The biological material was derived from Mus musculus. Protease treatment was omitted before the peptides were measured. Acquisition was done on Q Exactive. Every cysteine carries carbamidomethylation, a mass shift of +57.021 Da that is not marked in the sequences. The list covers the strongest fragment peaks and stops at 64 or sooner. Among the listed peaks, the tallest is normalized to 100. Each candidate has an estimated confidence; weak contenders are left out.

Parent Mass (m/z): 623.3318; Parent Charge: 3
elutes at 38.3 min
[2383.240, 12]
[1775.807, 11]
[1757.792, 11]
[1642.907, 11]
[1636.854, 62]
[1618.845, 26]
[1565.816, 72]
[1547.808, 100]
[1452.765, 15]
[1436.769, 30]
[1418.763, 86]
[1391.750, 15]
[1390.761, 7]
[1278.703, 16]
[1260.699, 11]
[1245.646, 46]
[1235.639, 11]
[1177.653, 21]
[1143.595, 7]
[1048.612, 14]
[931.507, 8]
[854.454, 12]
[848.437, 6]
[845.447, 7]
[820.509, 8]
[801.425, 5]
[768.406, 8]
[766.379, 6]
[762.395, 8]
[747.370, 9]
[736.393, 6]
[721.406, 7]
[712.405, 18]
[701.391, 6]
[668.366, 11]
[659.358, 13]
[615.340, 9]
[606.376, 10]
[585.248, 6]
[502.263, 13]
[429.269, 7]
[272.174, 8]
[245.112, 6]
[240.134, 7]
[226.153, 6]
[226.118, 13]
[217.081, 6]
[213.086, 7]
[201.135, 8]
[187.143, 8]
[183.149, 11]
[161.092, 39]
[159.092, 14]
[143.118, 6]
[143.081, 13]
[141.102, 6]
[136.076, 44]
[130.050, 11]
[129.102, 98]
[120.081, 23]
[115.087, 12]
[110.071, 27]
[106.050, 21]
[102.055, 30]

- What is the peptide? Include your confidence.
  AVHKAVLTIDETGTEAAAA
Estimated confidence: very high, 99%

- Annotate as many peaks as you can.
  102.055 is imm. E, 110.071 is imm. H, 143.081 is y2-H2O, 143.118 is a2, 161.092 is y2, 606.376 is b6, 659.358 is b13-H2O²⁺, 668.366 is b13²⁺, 820.509 is b8, 845.447 is b17-H2O²⁺, 854.454 is b17²⁺, 1048.612 is b10, 1177.653 is b11, 1260.699 is b12-H2O, 1278.703 is b12, 1418.763 is b14-H2O, 1436.769 is b14, 1547.808 is b15-H2O, 1565.816 is b15, 1618.845 is b16-H2O, 1636.854 is b16

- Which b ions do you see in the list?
  b6, b8, b10, b11, b12, b13, b14, b15, b16 and b17.

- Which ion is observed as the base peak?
  The peak at m/z 1547.808 belongs to b15-H2O, i.e. the first 15 residues (AVHKAVLTIDETGTE), charge 1+ after loss of water.

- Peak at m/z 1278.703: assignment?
  Peak m/z 1278.703 -> b12: the first 12 residues (AVHKAVLTIDET), charge 1+.